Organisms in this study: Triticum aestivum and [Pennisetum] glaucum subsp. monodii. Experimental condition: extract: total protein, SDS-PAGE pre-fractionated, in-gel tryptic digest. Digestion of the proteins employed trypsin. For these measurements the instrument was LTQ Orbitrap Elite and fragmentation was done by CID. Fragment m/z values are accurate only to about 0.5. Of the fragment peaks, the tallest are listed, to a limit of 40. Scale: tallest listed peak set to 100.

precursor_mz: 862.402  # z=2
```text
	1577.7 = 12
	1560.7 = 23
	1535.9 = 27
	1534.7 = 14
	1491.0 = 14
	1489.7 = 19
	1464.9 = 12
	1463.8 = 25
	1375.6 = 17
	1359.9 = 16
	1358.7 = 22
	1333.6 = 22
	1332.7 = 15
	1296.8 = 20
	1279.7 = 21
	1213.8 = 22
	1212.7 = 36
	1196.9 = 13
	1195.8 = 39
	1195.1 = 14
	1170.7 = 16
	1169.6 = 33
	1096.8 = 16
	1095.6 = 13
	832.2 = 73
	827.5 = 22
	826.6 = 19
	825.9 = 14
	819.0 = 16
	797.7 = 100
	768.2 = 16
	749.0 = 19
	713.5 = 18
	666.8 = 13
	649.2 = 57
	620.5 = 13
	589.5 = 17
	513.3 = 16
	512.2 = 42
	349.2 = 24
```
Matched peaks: 797.7 = y14++ | 649.2 = y11++ | 512.2 = y4+ | 1212.7 = b11+ | 349.2 = y3+ | 1560.7 = b14-NH3+ | 1213.8 = b11+ iso1 | 1358.7 = b12-NH3+ | 827.5 = y7+ | 1279.7 = y11-NH3+ | 1296.8 = y11+ | 1489.7 = b13-NH3+ | 749.0 = y13++ | 713.5 = y12++ | 1375.6 = b12+ | 513.3 = y4+ iso1 | 1095.6 = b10-H2O+ | 1577.7 = b14+
Call: (carb)-SPAEPTRDESVYMAK [80%]; another sequence or form [20%]